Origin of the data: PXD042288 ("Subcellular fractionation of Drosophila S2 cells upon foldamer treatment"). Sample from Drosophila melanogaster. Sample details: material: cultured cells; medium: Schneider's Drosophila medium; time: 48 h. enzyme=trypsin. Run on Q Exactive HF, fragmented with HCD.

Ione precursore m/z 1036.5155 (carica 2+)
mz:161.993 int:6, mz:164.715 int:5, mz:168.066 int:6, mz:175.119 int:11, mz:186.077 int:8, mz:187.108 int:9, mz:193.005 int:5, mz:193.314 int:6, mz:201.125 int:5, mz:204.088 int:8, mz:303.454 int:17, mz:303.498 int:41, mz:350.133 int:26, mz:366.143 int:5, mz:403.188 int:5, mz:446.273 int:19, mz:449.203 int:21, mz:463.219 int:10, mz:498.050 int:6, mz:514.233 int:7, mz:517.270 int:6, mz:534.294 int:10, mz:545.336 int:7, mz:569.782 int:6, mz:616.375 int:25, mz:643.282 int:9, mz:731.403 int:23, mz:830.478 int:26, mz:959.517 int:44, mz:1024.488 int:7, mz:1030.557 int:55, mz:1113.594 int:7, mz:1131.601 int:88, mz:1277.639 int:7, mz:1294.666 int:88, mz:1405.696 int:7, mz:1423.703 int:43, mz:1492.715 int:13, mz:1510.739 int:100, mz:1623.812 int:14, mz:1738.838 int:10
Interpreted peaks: {"y1": 175.119, "b2": 187.108, "internal LS": 201.125, "internal SFD": 350.133, "y4": 446.273, "b4": 449.203, "internal SFDL": 463.219, "y5": 545.336, "y6": 616.375, "y7": 731.403, "y8": 830.478, "y9": 959.517, "y10": 1030.557, "y11-H2O": 1113.594, "y11": 1131.601, "y12-NH3": 1277.639, "y12": 1294.666, "y13-H2O": 1405.696, "y13": 1423.703, "y14-H2O": 1492.715, "y14": 1510.739, "y15": 1623.812, "y16": 1738.838}
Putative peptide: VSFDLSEYTAEVDAVGTLR (99%)
Modifications: none; Elemental formula: C91H142N22O33; Calculated mass: 2071.0110 Da; Cleavages seen: 15 of 18; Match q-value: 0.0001; Organism: Drosophila melanogaster